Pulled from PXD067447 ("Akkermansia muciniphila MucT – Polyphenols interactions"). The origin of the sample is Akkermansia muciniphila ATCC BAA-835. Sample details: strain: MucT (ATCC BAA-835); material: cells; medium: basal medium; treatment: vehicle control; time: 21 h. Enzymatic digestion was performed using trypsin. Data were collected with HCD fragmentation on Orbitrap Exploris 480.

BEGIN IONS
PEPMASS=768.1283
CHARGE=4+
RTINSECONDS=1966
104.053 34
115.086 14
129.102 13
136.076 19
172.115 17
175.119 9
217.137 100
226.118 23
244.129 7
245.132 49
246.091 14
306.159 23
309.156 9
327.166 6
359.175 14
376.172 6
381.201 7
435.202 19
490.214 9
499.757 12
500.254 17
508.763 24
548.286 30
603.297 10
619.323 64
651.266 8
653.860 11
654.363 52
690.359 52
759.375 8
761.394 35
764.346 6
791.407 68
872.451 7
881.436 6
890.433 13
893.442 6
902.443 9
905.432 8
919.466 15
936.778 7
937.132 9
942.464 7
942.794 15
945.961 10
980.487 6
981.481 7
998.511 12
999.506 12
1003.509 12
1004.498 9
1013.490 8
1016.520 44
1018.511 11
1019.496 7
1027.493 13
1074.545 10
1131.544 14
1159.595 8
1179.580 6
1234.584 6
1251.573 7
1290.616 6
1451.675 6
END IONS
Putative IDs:
1. MLMNLSINKNMIDKDEYPQTAAIEMR: possible
2. MLMNISINKNMIDKDEYPQTAAIEMR: possible
Peak identities, taking the likeliest candidate:
104.053,imm. M
136.076,imm. Y
175.119,y1
217.137,a2
226.118,PQ internal
244.129,DK internal
245.132,b2
246.091,MN internal
306.159,y2
309.156,PQT-H2O internal
327.166,PQT internal
359.175,LMN internal
376.172,b3
435.202,y3
490.214,b4
499.757,y9-H2O++
500.254,y9-NH3++
508.763,y9++
548.286,y4
603.297,b5
619.323,y5
690.359,y6
791.407,y7
881.436,b15++
890.433,y15++
902.443,y8-NH3
919.466,y8
942.464,y24+++
942.794,y24+++ isotope
945.961,b16++
998.511,y9-H2O
999.506,y9-H2O isotope
1016.520,y9
1027.493,b17++
1159.595,b10
1179.580,y10